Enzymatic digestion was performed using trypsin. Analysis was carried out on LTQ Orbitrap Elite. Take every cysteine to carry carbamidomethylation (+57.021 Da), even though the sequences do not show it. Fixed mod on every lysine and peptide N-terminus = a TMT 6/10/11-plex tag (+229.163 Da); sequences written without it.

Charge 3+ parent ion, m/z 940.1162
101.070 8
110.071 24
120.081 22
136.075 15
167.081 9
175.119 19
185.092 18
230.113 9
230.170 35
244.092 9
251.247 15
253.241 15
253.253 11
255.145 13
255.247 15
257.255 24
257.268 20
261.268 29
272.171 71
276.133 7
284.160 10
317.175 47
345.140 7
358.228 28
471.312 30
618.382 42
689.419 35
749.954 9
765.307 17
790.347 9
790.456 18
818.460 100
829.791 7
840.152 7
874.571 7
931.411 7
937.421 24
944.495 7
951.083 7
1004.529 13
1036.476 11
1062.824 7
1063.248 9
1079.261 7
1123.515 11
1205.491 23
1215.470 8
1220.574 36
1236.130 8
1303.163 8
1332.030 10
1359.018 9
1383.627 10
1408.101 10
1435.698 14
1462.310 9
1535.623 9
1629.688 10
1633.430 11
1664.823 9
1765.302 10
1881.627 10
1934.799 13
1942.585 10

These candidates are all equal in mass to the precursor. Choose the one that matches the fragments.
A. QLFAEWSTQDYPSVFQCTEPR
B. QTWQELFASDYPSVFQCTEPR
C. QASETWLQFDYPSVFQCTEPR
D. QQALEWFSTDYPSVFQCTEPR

A, sequence QLFAEWSTQDYPSVFQCTEPR. Matched b and y ions stand at 15 for A, 10 for B, 10 for C and 10 for D.

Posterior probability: 0.99
Ion assignments:
101.070	immonium Q
120.081	immonium F
136.075	immonium Y
167.081	internal PS-H2O
175.119	y1
185.092	internal PS
230.113	internal TQ
230.170	whole tag
244.092	internal QD
255.145	y2-NH3
272.171	y2
276.133	internal FQ
284.160	internal PSV
345.140	internal TQD
358.228	b1
471.312	b2
618.382	b3
689.419	b4
790.347	y6
818.460	b5
937.421	y7
1004.529	b6
1036.476	y8
1123.515	y9
1220.574	y10
1383.627	y11
1435.698	b10